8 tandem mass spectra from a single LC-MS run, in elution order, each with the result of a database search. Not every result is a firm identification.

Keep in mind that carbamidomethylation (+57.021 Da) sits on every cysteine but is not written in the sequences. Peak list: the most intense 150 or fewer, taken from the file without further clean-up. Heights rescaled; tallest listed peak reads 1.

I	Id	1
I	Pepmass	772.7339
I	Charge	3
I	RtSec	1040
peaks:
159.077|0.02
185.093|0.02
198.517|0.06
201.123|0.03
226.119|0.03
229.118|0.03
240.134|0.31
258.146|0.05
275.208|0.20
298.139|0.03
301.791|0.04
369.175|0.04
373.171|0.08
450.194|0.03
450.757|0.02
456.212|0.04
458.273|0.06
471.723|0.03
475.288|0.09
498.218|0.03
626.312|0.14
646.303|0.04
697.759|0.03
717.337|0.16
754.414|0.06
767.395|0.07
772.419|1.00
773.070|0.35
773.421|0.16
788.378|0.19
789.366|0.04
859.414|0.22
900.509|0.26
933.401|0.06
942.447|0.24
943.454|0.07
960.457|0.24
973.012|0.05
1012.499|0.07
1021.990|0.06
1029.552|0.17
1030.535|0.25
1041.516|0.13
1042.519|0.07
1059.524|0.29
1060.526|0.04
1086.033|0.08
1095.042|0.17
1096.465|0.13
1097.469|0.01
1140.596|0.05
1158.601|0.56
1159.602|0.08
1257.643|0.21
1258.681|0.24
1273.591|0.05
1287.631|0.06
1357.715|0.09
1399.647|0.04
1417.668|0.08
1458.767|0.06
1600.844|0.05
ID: KEDTTAAAATVVEEKPAEAEKK [firm]
Monoisotopic mass: 2315.1856 Da
Precursor mass error: -2.5 ppm
Protein's organism: Sordaria macrospora
Assigned peaks: 201.123 = TV internal | 229.118 = VE internal | 240.134 = b2-H2O | 258.146 = b2 | 275.208 = y2 | 298.139 = PAE internal | 369.175 = PAEA internal | 373.171 = b3 | 450.757 = y8++ | 456.212 = b4-H2O | 471.723 = b10-H2O++ | 475.288 = y4 | 498.218 = PAEAE internal | 626.312 = PAEAEK internal | 646.303 = b6 | 717.337 = b7 | 754.414 = y7-H2O | 788.378 = b8 | 859.414 = b9 | 900.509 = y8 | 942.447 = b10-H2O | 943.454 = b10-H2O M+1 | 960.457 = b10 | 1012.499 = b20-H2O++ | 1029.552 = y9 | 1041.516 = b11-H2O | 1042.519 = b11-H2O M+1 | 1059.524 = b11 | 1060.526 = b11 M+1 | 1086.033 = y21-NH3++ | 1140.596 = b12-H2O | 1158.601 = b12 | 1159.602 = b12 M+1 | 1257.643 = y11 | 1287.631 = b13 | 1399.647 = b14-NH3

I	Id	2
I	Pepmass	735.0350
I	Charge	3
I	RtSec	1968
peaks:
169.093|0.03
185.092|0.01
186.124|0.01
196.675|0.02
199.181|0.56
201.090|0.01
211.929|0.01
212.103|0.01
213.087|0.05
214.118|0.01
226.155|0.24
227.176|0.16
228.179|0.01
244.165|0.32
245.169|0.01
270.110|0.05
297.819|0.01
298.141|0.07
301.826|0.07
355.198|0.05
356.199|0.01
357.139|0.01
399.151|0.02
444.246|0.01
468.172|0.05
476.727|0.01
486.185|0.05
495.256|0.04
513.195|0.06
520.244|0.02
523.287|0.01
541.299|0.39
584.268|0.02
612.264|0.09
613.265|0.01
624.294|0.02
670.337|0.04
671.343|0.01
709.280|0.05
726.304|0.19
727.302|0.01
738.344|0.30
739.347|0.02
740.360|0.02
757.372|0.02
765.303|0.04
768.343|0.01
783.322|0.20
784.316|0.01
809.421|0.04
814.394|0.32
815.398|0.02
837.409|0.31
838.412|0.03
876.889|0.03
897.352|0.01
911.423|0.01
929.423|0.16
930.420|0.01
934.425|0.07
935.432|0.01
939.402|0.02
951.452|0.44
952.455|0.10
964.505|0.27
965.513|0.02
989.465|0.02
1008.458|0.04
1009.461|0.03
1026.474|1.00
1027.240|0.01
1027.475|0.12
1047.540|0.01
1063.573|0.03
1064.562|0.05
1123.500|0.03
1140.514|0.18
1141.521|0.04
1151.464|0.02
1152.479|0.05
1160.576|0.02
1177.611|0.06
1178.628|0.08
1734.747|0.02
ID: LIPKPGDENVNPDGSEPAEPK [firm]
Monoisotopic mass: 2202.0804 Da
Precursor mass error: +1.2 ppm
Protein's organism: Sordaria macrospora
Assigned peaks: 185.092 = PD-CO internal | 186.124 = NV-CO internal | 199.181 = a2 | 212.103 = NP internal | 213.087 = PD internal | 214.118 = NV internal | 226.155 = y2-H2O | 227.176 = b2 | 228.179 = b2 M+1 | 244.165 = y2 | 245.169 = y2 M+1 | 270.110 = PGD internal | 298.141 = EPA internal | 355.198 = y3-H2O | 356.199 = y3-H2O M+1 | 357.139 = PDGS internal | 399.151 = PGDE internal | 444.246 = y4 | 486.185 = PDGSE internal | 495.256 = PKPGD internal | 513.195 = PGDEN internal | 523.287 = y5-H2O | 541.299 = y5 | 612.264 = PGDENV internal | 613.265 = PGDENV internal M+1 | 624.294 = PKPGDE internal | 670.337 = y6 | 671.343 = y6 M+1 | 757.372 = y7 | 814.394 = y8 | 815.398 = y8 M+1 | 911.423 = y9-H2O | 929.423 = y9 | 930.420 = y9 M+1 | 964.505 = b9 | 965.513 = b9 M+1 | 1008.458 = y10-H2O | 1009.461 = y10-H2O M+1 | 1026.474 = y10 | 1027.475 = y10 M+1 | 1063.573 = b10 | 1123.500 = y11-NH3 | 1140.514 = y11 | 1141.521 = y11 M+1 | 1177.611 = b11 | 1734.747 = y17-NH3

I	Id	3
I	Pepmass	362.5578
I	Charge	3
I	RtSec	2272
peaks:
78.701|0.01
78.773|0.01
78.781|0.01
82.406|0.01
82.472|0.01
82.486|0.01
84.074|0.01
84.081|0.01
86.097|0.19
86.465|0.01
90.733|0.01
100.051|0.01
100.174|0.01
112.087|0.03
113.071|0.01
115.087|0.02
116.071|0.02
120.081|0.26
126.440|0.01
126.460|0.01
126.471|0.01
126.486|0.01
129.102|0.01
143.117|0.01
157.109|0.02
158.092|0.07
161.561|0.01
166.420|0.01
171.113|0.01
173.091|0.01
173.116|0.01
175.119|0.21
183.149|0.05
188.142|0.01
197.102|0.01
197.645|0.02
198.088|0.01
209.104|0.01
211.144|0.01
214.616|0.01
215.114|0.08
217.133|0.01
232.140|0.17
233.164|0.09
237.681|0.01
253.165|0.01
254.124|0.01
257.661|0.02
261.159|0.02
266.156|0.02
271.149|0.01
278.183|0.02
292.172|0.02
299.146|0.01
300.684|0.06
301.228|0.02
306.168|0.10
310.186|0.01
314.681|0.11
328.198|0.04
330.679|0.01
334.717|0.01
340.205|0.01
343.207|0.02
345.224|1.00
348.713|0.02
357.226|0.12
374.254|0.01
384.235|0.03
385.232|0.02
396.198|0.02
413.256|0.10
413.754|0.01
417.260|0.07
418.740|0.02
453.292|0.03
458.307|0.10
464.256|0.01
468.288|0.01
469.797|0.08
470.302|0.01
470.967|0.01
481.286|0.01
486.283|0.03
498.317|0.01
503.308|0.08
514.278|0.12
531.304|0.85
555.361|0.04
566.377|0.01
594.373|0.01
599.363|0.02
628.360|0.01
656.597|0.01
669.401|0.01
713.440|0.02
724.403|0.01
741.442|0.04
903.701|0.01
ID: FIRNPLLGR [firm]
Monoisotopic mass: 1084.6505 Da
Precursor mass error: +0.9 ppm
Protein's organism: Sordaria macrospora
Assigned peaks: 86.097 = immonium L/I | 112.087 = immonium R-NH3 | 120.081 = immonium F | 143.117 = LG-CO internal | 157.109 = y1-H2O | 158.092 = y1-NH3 | 171.113 = LG internal | 173.116 = y3++ | 175.119 = y1 | 183.149 = PL-CO internal | 211.144 = PL internal | 215.114 = y2-NH3 | 232.140 = y2 | 233.164 = a2 | 261.159 = b2 | 266.156 = b4++ | 271.149 = RN internal | 278.183 = y5++ | 306.168 = b5-NH3++ | 314.681 = b5++ | 328.198 = y3-NH3 | 345.224 = y3 | 384.235 = IRN internal | 413.256 = y7++ | 413.754 = y7++ M+1 | 417.260 = b3 | 458.307 = y4 | 469.797 = y8++ | 470.302 = y8++ M+1 | 481.286 = IRNP internal | 503.308 = a4 | 514.278 = b4-NH3 | 531.304 = b4 | 555.361 = y5 | 628.360 = b5 | 669.401 = y6 | 713.440 = a6 | 741.442 = b6

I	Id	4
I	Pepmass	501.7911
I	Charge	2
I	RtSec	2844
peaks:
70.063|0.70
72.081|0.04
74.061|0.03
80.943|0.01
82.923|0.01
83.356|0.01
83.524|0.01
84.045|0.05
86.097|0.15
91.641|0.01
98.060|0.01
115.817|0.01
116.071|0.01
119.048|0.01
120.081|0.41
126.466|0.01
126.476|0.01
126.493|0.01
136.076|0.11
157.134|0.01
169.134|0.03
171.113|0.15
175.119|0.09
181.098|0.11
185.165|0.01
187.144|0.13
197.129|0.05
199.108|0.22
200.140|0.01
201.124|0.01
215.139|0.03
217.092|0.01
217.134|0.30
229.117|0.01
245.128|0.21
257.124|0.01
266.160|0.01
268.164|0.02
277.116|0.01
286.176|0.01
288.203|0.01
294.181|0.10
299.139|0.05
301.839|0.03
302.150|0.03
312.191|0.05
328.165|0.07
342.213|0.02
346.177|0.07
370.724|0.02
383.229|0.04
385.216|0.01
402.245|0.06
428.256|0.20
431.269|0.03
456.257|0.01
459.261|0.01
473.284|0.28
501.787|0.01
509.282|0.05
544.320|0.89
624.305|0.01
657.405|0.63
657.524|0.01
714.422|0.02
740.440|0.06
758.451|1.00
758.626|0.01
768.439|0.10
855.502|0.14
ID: FPTLAANIR [firm]
Monoisotopic mass: 1001.5658 Da
Precursor mass error: +1.8 ppm
Protein's organism: Sordaria macrospora
Assigned peaks: 70.063 = immonium P | 74.061 = immonium T | 86.097 = immonium L/I | 120.081 = immonium F | 171.113 = PT-CO internal | 175.119 = y1 | 181.098 = PT-H2O internal | 187.144 = TL-CO internal | 197.129 = TL-H2O internal | 199.108 = PT internal | 215.139 = TL internal | 217.134 = a2 | 245.128 = b2 | 257.124 = AAN internal | 268.164 = TLA-H2O internal | 286.176 = TLA internal | 288.203 = y2 | 294.181 = PTL-H2O internal | 312.191 = PTL internal | 328.165 = b3-H2O | 346.177 = b3 | 370.724 = y7-H2O++ | 383.229 = PTLA internal | 385.216 = y3-NH3 | 402.245 = y3 | 428.256 = y8++ | 456.257 = y4-NH3 | 459.261 = b4 | 473.284 = y4 | 501.787 = precursor++ | 544.320 = y5 | 657.405 = y6 | 740.440 = y7-H2O | 758.451 = y7 | 855.502 = y8

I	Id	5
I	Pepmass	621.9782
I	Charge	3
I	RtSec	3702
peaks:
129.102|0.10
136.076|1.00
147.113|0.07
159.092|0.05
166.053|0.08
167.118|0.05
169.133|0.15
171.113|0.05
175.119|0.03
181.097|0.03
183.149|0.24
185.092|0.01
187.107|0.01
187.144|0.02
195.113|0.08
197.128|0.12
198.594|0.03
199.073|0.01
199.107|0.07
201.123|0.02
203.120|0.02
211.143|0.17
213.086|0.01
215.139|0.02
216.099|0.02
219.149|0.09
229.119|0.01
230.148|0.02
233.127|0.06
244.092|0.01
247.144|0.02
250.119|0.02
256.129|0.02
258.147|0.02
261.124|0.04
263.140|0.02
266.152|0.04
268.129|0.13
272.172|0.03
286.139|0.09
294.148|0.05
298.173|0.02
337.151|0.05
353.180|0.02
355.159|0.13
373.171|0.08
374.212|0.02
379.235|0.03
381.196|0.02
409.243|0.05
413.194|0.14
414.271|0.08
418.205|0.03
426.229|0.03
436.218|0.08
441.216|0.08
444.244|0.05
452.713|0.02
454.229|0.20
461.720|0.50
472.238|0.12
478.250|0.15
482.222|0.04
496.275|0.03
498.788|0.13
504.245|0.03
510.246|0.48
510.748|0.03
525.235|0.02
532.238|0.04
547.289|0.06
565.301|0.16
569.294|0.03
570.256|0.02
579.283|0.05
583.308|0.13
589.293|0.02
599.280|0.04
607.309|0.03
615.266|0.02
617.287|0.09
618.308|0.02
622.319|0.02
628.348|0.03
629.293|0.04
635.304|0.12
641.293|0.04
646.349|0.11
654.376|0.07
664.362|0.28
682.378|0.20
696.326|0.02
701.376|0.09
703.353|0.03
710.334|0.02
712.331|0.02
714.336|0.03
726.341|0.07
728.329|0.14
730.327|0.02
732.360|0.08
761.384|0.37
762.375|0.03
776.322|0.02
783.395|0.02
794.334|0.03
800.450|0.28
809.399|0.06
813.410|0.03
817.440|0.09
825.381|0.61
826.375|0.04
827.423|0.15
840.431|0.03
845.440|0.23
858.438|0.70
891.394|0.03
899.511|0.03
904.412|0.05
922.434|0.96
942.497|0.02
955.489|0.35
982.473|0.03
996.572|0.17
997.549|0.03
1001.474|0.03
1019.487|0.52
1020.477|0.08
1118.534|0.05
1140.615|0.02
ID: PLPTSSVYPPPSAEFM[Oxidation]K [firm]
Monoisotopic mass: 1862.9124 Da
Precursor mass error: +0.2 ppm
Protein's organism: Sordaria macrospora
Assigned peaks: 129.102 = y1-H2O | 136.076 = immonium Y | 147.113 = y1 | 167.118 = PP-CO internal | 171.113 = PT-CO internal | 181.097 = PT-H2O internal | 183.149 = a2 | 185.092 = PS internal | 187.107 = SV internal | 195.113 = PP internal | 199.107 = PT internal | 211.143 = b2 | 230.148 = y2-CH4SO | 233.127 = YP-CO internal | 256.129 = PSA internal | 261.124 = YP internal | 263.140 = VY internal | 268.129 = PTS-H2O internal | 286.139 = PTS internal | 294.148 = y2 | 353.180 = PPSA internal | 373.171 = PTSS internal | 381.196 = y7-CH4SO++ | 409.243 = b4 | 413.194 = y7++ | 441.216 = y3 | 452.713 = y8-H2O++ | 461.720 = y8++ | 472.238 = PTSSV internal | 478.250 = y9-CH4SO++ | 482.222 = PPSAE internal | 496.275 = b5 | 510.246 = y9++ | 510.748 = y9++ M+1 | 532.238 = PSAEF internal | 565.301 = b6-H2O | 570.256 = y4 | 583.308 = b6 | 629.293 = PPSAEF internal | 635.304 = PTSSVY internal | 641.293 = y5 | 664.362 = b7-H2O | 682.378 = b7 | 728.329 = y6 | 761.384 = y7-CH4SO | 817.440 = a8 | 825.381 = y7 | 827.423 = b8-H2O | 845.440 = b8 | 858.438 = y8-CH4SO | 922.434 = y8 | 942.497 = b9 | 955.489 = y9-CH4SO | 1001.474 = y9-H2O | 1019.487 = y9

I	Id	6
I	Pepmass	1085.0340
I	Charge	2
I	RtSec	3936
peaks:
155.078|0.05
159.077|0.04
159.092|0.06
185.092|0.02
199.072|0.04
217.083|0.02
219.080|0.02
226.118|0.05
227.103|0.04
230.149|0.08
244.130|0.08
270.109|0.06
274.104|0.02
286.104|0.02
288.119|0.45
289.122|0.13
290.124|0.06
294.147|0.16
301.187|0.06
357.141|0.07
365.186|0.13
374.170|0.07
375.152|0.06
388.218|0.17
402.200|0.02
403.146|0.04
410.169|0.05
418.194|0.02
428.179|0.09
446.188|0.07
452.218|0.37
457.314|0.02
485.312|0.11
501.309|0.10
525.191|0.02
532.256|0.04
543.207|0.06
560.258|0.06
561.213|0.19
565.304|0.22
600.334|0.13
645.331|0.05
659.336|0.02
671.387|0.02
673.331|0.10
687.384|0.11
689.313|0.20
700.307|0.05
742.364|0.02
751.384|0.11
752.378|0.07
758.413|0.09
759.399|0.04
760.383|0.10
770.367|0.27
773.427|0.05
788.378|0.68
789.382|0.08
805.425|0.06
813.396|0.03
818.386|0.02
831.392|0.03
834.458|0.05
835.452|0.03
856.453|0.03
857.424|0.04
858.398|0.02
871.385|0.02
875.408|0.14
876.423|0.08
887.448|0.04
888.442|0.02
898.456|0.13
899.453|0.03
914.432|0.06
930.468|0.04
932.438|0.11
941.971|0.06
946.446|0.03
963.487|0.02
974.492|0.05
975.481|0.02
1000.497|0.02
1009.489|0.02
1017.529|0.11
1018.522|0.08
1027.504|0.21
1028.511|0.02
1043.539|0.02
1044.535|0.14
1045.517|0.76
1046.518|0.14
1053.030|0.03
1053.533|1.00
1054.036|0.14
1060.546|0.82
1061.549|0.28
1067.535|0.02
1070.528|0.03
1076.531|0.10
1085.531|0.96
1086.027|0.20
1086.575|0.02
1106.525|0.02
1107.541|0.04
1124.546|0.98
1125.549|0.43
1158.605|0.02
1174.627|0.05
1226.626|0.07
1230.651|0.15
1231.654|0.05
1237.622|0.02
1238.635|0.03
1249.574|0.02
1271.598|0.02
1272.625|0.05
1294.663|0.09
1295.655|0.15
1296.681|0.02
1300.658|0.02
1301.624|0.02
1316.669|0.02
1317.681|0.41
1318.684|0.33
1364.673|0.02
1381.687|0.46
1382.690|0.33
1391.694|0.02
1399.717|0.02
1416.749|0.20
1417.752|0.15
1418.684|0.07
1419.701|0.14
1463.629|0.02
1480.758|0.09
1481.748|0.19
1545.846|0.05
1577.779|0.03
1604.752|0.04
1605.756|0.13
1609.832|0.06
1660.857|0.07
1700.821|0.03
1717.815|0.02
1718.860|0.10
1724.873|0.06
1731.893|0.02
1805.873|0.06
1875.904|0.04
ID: ASESADKVSGIPEFWLSAM[Oxidation]K [firm]
Monoisotopic mass: 2168.0460 Da
Precursor mass error: +3.4 ppm
Protein's organism: Sordaria macrospora
Assigned peaks: 159.077 = b2 | 159.092 = immonium W | 199.072 = SE-H2O internal | 217.083 = SE internal | 219.080 = AM[Oxidation] internal | 227.103 = PE internal | 230.149 = y2-CH4SO | 244.130 = DK internal | 270.109 = b3-H2O | 274.104 = SAD internal | 288.119 = b3 | 289.122 = b3 M+1 | 294.147 = y2 | 301.187 = y3-CH4SO | 357.141 = b4-H2O | 365.186 = y3 | 374.170 = PEF internal | 375.152 = b4 | 388.218 = y4-CH4SO | 402.200 = SADK internal | 403.146 = ESAD internal | 418.194 = a5 | 428.179 = b5-H2O | 446.188 = b5 | 452.218 = y4 | 543.207 = b6-H2O | 561.213 = b6 | 565.304 = y5 | 673.331 = PEFWL internal | 687.384 = y6-CH4SO | 689.313 = b7 | 751.384 = y6 | 760.383 = a8 | 770.367 = b8-H2O | 788.378 = b8 | 789.382 = b8 M+1 | 858.398 = b9-NH3 | 875.408 = b9 | 898.456 = y7 | 899.453 = y7 M+1 | 914.432 = b10-H2O | 932.438 = b10 | 1009.489 = y8-H2O | 1017.529 = a11 | 1027.504 = y8 | 1028.511 = y8 M+1 | 1045.517 = b11 | 1046.518 = b11 M+1 | 1053.030 = precursor-CH4SO++ | 1060.546 = y9-CH4SO | 1061.549 = y9-CH4SO M+1 | 1076.531 = precursor-NH3++ | 1106.525 = y9-H2O | 1124.546 = y9 | 1125.549 = y9 M+1 | 1230.651 = y11-CH4SO | 1231.654 = y11-CH4SO M+1 | 1237.622 = y10 | 1238.635 = y10 M+1 | 1271.598 = b13 | 1294.663 = y11 | 1317.681 = y12-CH4SO | 1318.684 = y12-CH4SO M+1 | 1364.673 = y12-NH3 | 1381.687 = y12 | 1382.690 = y12 M+1 | 1416.749 = y13-CH4SO | 1417.752 = y13-CH4SO M+1 | 1418.684 = b14 | 1480.758 = y13 | 1604.752 = b15 | 1700.821 = b16-NH3 | 1717.815 = b16 | 1875.904 = b18

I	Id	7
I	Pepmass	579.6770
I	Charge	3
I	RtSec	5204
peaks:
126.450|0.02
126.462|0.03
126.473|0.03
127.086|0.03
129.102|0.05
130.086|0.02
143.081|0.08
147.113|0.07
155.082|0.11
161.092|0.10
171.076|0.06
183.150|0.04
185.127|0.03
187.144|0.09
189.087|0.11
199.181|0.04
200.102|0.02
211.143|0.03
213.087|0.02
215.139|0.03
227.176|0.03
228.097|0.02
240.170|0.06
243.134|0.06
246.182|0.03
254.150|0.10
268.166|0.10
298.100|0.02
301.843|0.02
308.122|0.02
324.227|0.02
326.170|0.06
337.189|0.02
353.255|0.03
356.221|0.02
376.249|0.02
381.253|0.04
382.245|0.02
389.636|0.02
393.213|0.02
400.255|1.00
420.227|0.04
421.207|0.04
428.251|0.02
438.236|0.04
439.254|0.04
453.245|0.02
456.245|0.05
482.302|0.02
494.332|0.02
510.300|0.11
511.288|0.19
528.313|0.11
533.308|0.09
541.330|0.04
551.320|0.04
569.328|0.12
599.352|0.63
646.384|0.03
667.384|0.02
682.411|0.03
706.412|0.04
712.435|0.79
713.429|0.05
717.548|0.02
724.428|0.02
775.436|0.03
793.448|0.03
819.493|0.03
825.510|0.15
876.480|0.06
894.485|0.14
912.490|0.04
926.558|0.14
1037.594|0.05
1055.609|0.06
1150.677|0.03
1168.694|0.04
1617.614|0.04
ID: LLNVEIPERAKWIR [tentative]
Assigned peaks: 199.181 = a2 | 227.176 = b2 | 528.313 = y8++ | 541.330 = a5 | 551.320 = b5-H2O | 569.328 = b5 | 682.411 = b6 | 1037.594 = y8-H2O | 1055.609 = y8 | 1150.677 = y9-H2O | 1168.694 = y9

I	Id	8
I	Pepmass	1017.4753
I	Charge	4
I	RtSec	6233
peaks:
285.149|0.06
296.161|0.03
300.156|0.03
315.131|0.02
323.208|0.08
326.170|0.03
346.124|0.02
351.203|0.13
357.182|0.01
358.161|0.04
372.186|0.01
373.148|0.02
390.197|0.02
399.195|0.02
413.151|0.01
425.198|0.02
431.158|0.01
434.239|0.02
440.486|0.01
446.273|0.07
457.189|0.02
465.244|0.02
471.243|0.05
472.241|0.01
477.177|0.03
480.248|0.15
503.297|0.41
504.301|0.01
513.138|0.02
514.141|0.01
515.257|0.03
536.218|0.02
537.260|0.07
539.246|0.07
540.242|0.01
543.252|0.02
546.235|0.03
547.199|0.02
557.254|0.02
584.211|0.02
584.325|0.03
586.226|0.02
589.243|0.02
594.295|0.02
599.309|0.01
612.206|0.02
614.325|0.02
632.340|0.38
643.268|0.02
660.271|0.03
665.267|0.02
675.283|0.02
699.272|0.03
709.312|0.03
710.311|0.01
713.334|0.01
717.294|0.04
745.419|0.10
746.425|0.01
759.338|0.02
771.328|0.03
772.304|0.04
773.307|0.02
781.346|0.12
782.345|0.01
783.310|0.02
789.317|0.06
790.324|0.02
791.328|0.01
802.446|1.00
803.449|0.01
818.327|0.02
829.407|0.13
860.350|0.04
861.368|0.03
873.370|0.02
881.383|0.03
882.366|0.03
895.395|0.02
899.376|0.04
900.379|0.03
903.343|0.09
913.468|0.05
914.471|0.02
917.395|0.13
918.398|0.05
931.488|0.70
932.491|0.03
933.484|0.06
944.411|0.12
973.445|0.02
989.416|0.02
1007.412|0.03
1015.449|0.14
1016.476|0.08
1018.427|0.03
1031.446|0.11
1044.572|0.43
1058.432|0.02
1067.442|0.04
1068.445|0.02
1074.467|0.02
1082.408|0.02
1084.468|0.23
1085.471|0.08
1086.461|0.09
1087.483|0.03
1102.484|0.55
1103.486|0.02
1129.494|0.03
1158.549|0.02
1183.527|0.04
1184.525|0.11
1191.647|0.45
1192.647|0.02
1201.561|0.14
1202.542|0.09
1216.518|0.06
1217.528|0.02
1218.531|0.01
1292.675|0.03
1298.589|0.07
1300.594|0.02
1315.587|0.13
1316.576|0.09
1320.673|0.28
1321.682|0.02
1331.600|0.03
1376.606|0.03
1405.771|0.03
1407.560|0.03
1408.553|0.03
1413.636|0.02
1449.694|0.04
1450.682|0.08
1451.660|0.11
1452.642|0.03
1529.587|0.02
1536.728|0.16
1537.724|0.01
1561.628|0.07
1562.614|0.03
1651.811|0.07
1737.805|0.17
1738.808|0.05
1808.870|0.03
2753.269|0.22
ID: ELAENCTVNAVNPGPVEGPM[Oxidation]YASNSEEFLEGIEGWIK [firm]
Monoisotopic mass: 4065.8612 Da
Precursor mass error: +2.7 ppm
Protein's organism: Sordaria macrospora
Assigned peaks: 296.161 = b3-H2O | 300.156 = LEG internal | 315.131 = AEN internal | 326.170 = PVE internal | 346.124 = SEE internal | 351.203 = PGPV internal | 373.148 = EGW internal | 425.198 = b4-H2O | 431.158 = EGPM[Oxidation] internal | 446.273 = y3 | 480.248 = PGPVE internal | 503.297 = y4 | 504.301 = y4 M+1 | 539.246 = b5-H2O | 557.254 = b5 | 614.325 = y5-H2O | 632.340 = y5 | 699.272 = b6-H2O | 717.294 = b6 | 745.419 = y6 | 746.425 = y6 M+1 | 802.446 = y7 | 803.449 = y7 M+1 | 818.327 = b7 | 899.376 = b8-H2O | 900.379 = b8-H2O M+1 | 913.468 = y8-H2O | 914.471 = y8-H2O M+1 | 917.395 = b8 | 918.398 = b8 M+1 | 931.488 = y8 | 932.491 = y8 M+1 | 1031.446 = b9 | 1044.572 = y9 | 1084.468 = b10-H2O | 1085.471 = b10-H2O M+1 | 1102.484 = b10 | 1103.486 = b10 M+1 | 1183.527 = b11-H2O | 1184.525 = b11-NH3 | 1191.647 = y10 | 1192.647 = y10 M+1 | 1201.561 = b11 | 1298.589 = b12-NH3 | 1315.587 = b12 | 1320.673 = y11 | 1321.682 = y11 M+1 | 1451.660 = b14-H2O | 1452.642 = b14-NH3 | 1536.728 = y13 | 1537.724 = y13 M+1 | 1737.805 = y15 | 1738.808 = y15 M+1 | 1808.870 = y16

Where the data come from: Taxon: Sordaria macrospora. The sample: strain: R19027 (wild type); genotype: wild type; genome: PRJNA391581; material: mycelium; time: 7 days; medium: BMM liquid medium; method: trypsin digestion, pH 8. The protein sample was treated with trypsin for digestion.